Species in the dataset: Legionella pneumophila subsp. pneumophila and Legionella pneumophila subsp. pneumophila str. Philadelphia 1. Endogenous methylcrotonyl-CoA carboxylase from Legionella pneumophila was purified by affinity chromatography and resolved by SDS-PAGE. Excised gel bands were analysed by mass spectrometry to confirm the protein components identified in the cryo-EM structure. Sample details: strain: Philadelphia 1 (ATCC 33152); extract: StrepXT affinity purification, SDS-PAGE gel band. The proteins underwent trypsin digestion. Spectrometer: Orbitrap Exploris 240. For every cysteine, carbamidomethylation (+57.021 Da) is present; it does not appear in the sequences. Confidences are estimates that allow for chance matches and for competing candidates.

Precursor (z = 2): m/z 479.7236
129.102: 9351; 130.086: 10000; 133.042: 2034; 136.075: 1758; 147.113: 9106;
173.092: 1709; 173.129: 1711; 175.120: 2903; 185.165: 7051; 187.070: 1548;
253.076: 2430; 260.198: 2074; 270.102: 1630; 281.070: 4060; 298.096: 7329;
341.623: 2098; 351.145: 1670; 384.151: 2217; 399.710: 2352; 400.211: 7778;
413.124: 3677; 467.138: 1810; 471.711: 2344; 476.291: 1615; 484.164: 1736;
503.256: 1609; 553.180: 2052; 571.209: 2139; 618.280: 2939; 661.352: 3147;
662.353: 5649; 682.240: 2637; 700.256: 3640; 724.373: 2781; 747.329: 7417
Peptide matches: {"CHDASQIK": 0.99}
Modified residues: only the fixed ones
Formula: C38H63N13O14S
Precursor mass error: -1.2 ppm
Backbone bonds with an ion: 6 of 7
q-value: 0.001
From protein: Biotin carboxylase (lpg2664, Q5ZS55)
Observed mass: 957.433 Da
Order not fixed by the main ion series: S5-Q6
Marked peaks: 147.113 y1 +K, 260.198 y2 +I, 661.352 y6, 399.710 y7^2 +H, 298.096 b2 +CH, 413.124 b3 +D, 484.164 b4 +A, 129.102 y1-18, 130.086 y1-17, 553.180 b5-18, 133.042 a1, 270.102 a2